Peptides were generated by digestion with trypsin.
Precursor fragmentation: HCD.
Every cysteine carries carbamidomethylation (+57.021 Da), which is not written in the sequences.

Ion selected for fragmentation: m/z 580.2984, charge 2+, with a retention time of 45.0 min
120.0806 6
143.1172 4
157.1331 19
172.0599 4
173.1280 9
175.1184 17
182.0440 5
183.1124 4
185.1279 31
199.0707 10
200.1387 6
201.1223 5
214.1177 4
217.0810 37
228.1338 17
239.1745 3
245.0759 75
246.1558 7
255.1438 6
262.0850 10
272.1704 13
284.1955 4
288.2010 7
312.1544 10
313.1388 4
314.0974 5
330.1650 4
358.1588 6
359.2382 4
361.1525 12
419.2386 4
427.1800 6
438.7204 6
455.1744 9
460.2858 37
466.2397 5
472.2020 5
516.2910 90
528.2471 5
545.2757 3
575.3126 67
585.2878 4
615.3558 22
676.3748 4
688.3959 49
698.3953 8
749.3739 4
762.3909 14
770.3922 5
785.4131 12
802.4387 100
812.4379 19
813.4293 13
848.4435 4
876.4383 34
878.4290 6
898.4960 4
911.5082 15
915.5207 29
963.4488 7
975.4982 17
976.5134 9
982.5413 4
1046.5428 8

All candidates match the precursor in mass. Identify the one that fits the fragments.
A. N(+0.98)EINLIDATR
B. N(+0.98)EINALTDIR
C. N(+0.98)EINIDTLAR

Candidate C.

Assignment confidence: 99%
Fragment matches: 157.1331 is int LA-CO | 175.1184 is y1 | 185.1279 is int LA | 200.1387 is int IN-CO | 217.0810 is a2 | 228.1338 is int IN | 245.0759 is b2 | 246.1558 is y2 | 330.1650 is a3 | 358.1588 is b3 | 359.2382 is y3 | 455.1744 is b4-NH3 | 460.2858 is y4 | 472.2020 is b4 | 575.3126 is y5 | 585.2878 is b5 | 688.3959 is y6 | 785.4131 is y7-NH3 | 802.4387 is y7 | 898.4960 is y8-NH3 | 915.5207 is y8